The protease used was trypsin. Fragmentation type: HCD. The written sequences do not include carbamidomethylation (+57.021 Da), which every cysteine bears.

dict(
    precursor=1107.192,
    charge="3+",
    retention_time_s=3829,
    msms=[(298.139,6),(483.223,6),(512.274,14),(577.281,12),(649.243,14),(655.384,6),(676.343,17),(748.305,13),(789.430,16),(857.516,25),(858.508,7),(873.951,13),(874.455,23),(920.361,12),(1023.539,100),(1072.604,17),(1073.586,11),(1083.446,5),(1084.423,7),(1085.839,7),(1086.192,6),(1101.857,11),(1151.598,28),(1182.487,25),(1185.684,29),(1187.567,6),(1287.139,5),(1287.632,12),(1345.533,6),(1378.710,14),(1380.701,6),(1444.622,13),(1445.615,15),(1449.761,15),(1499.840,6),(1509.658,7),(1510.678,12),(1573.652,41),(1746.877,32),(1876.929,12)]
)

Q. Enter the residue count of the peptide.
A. It has 28 residues.

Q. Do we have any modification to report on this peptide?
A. Yes, this peptide carries oxidation on M3.

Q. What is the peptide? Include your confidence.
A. NSM[+15.9949]YHVGDYVYVEPAEANLQPHIVCIER
Estimated probability: 99%

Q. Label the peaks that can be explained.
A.
* 577.281 = y4
* 676.343 = y5
* 789.430 = y6
* 1023.539 = y8
* 512.274 = y8^2
* 1151.598 = y9
* 1378.710 = y11
* 1449.761 = y12
* 1746.877 = y15
* 873.951 = y15^2
* 649.243 = b5
* 748.305 = b6
* 920.361 = b8
* 1182.487 = b10
* 1345.533 = b11
* 1444.622 = b12
* 1573.652 = b13
* 1509.658 = b13-64
* 298.139 = internal EPA
* 483.223 = internal PAEAN
* 874.455 = y15^2 isotope
* 1445.615 = b12 isotope

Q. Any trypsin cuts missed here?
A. It has none.

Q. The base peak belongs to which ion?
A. What appears at m/z 1023.539 is y8, namely the last 8 residues (PHIVCIER), charge 1+.